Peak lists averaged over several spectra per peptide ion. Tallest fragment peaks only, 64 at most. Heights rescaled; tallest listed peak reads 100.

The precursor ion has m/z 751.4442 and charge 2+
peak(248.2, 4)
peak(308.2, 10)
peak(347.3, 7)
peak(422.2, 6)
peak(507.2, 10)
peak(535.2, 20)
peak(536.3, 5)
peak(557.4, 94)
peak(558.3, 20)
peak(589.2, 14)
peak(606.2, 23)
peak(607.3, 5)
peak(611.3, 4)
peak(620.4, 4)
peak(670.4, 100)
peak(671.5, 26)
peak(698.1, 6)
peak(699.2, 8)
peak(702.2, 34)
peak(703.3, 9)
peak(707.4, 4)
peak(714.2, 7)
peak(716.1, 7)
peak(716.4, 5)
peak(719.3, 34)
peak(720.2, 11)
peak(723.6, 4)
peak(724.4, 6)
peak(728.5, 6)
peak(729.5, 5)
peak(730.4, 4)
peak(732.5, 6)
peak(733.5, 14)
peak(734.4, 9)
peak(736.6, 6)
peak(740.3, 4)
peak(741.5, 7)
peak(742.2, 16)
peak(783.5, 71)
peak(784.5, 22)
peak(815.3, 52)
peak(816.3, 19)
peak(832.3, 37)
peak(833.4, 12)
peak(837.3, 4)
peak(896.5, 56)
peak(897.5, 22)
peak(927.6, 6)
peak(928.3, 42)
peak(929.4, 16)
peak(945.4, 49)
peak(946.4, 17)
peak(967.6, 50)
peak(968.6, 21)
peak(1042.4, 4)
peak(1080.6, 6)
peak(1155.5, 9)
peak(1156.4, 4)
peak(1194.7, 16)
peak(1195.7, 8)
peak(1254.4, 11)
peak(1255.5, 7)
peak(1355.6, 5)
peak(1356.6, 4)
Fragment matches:
m/z 248.2: y(2)+
m/z 347.3: y(3)+
m/z 557.4: y(5)+
m/z 670.4: y(6)+
m/z 783.5: y(7)+
m/z 896.5: y(8)+
m/z 967.6: y(9)+
m/z 1080.6: y(10)+
m/z 1194.7: y(11)+
m/z 308.2: b(2)+
m/z 422.2: b(3)+
m/z 535.2: b(4)+
m/z 606.2: b(5)+
m/z 719.3: b(6)+
m/z 832.3: b(7)+
m/z 945.4: b(8)+
m/z 1042.4: b(9)+
m/z 1155.5: b(10)+
m/z 1355.6: b(12)+
m/z 589.2: b(5)-NH3+
m/z 927.6: b(8)-H2O+
m/z 507.2: a(4)+
m/z 742.2: p-H2O++
m/z 536.3: b(4)+ isotope
m/z 558.3: y(5)+ isotope
m/z 607.3: b(5)+ isotope
m/z 671.5: y(6)+ isotope
m/z 720.2: b(6)+ isotope
m/z 784.5: y(7)+ isotope
m/z 833.4: b(7)+ isotope
m/z 897.5: y(8)+ isotope
m/z 946.4: b(8)+ isotope
m/z 968.6: y(9)+ isotope
m/z 1156.4: b(10)+ isotope
m/z 1195.7: y(11)+ isotope
m/z 1356.6: b(12)+ isotope
Proposed peptide: FC[Carbamidomethyl]NLALLLPIVTK
Match confidence: 99%
Matched intensity: 72%; Cleavages seen: 11 of 12; Protein's organism: Rattus norvegicus

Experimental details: The sample under study is from Rattus norvegicus. Fragmentation type: CID. Fragment tolerance: 0.5 m/z.